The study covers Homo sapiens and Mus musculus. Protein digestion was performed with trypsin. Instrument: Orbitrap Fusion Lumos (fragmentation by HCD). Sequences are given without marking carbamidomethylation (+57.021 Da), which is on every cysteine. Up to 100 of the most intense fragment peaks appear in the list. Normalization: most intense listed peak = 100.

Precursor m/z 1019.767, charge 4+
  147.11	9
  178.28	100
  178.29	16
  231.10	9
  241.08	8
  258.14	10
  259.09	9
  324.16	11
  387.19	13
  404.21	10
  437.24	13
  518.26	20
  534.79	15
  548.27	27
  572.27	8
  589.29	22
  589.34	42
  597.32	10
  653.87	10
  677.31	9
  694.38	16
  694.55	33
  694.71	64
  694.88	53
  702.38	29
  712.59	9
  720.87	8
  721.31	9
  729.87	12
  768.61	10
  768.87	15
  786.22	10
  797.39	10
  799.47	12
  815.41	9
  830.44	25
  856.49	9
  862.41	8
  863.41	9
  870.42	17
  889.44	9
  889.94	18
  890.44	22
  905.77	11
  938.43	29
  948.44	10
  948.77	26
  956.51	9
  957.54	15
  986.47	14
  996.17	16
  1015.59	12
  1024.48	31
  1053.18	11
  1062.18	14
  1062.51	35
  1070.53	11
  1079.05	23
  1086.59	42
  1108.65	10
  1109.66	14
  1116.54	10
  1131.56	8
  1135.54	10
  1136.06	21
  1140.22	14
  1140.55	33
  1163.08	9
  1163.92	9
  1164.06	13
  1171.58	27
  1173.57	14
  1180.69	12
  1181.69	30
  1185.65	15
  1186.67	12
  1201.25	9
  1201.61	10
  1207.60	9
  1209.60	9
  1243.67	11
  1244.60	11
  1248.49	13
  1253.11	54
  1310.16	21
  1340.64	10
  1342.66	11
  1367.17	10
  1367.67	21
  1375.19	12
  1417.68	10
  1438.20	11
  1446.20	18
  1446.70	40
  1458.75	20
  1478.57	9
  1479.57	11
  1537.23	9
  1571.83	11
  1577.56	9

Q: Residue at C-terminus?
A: Residue: lysine (K).

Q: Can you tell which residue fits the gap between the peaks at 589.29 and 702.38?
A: Observed 113.09, residue mass 113.08, matched to leucine or isoleucine (L/I).

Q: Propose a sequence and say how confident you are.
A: KLEAFPLGTEVGTDIYADDETVRNLQEQLQLANQEK (0.99)

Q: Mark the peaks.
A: 147.11 -> y1 | 258.14 -> y2-H2O | 387.19 -> y3-NH3 | 404.21 -> y3 | 518.26 -> y4 | 534.79 -> b10-H2O++ | 572.27 -> y5-NH3 | 589.29 -> y5 | 589.34 -> b5 | 597.32 -> internal PLGTEV | 702.38 -> y6 | 720.87 -> b14-H2O++ | 729.87 -> b14++ | 799.47 -> b7 | 830.44 -> y7 | 856.49 -> b8 | 956.51 -> y16++ | 957.54 -> b9 | 1086.59 -> b10 | 1136.06 -> y19++ | 1163.08 -> y20-NH3++ | 1171.58 -> y20++ | 1185.65 -> b11 | 1244.60 -> y21-NH3++ | 1253.11 -> y21++ | 1367.17 -> y23++ | 1367.67 -> y23++ 13C | 1417.68 -> y24++ | 1446.20 -> y25++ | 1446.70 -> y25++ 13C | 1458.75 -> b14 | 1571.83 -> b15